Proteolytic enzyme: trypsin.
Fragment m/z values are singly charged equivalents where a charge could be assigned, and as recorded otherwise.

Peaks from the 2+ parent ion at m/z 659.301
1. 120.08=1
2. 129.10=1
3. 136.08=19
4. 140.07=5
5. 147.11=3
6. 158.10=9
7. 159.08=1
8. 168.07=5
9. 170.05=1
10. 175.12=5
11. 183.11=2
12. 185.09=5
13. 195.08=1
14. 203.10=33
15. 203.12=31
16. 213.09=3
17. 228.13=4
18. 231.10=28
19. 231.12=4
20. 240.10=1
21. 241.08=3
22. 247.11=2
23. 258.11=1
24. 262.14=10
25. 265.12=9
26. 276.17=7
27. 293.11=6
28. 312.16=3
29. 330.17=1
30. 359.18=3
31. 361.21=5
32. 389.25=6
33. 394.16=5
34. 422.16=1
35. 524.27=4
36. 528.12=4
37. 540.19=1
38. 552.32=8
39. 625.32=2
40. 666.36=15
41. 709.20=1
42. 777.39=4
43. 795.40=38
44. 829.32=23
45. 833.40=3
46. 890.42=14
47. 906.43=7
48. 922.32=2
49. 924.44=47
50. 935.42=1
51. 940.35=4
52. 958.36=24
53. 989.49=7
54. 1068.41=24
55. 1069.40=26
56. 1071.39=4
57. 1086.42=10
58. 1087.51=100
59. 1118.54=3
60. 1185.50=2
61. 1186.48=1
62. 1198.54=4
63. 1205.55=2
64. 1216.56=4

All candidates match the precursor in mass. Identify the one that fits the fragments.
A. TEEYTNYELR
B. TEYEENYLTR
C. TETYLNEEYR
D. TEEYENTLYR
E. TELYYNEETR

B, TEYEENYLTR. Matched b and y ion counts: 5 for A, 11 for B, 4 for C, 7 for D and 5 for E.

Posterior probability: 99%
Peak labels:
* 136.08 = immonium Y
* 175.12 = y(1)
* 203.10 = a(2)
* 213.09 = b(2)-18
* 231.10 = b(2)
* 265.12 = int(EY-28)
* 276.17 = y(2)
* 293.11 = int(EY)
* 389.25 = y(3)
* 394.16 = b(3)
* 422.16 = int(EYE)
* 552.32 = y(4)
* 666.36 = y(5)
* 777.39 = y(6)-18
* 795.40 = y(6)
* 906.43 = y(7)-18
* 924.44 = y(7)
* 1087.51 = y(8)
* 1198.54 = y(9)-18
* 1216.56 = y(9)